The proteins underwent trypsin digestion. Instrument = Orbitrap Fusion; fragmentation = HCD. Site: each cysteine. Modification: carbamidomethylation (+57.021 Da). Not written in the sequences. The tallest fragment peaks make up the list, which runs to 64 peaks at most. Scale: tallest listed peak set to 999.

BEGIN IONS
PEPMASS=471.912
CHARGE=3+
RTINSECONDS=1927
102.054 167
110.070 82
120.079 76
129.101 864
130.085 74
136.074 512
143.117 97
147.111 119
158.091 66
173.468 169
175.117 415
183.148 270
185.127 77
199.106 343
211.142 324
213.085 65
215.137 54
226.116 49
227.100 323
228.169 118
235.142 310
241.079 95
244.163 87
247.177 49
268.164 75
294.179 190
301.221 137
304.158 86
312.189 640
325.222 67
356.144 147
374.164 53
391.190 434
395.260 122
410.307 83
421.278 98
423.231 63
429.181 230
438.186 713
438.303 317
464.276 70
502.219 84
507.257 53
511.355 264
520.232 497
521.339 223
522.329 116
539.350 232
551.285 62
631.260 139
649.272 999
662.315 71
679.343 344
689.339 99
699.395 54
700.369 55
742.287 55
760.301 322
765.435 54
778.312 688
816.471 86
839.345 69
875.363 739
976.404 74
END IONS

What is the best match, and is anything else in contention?
1. KVPLTPEEESER: 99%

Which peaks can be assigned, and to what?
649.272 -> y5, 875.363 -> y7, 438.186 -> y7^2, 778.312 -> y6, 312.189 -> int(PLT), 520.232 -> y4, 391.190 -> y3, 175.117 -> y1, 199.106 -> int(TP), 211.142 -> b2-17, 227.100 -> int(PE), 760.301 -> y6-18, 438.303 -> b4, 511.355 -> a5, 539.350 -> b5, 429.181 -> y7-18^2, 521.339 -> b5-18, 294.179 -> int(PLT-18), 102.054 -> imm. E, 356.144 -> int(PEE), 631.260 -> y5-18, 228.169 -> b2, 522.329 -> b5-17, 421.278 -> b4-17, 304.158 -> y2, 502.219 -> y4-18, 410.307 -> a4, 976.404 -> y8, 325.222 -> b3, 158.091 -> y1-17, 215.137 -> int(LT), 765.435 -> b7, 374.164 -> y3-17

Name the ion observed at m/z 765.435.
The signal at m/z 765.435 corresponds to b7, namely the first 7 residues (KVPLTPE), charge 1+.

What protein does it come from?
Chromosomal D1-like protein (ROHU_010679, A0A498LPJ1), residues 81 to 92.

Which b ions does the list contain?
b2, b3, b4, b5 and b7.

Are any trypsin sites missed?
1 left uncut: after K1.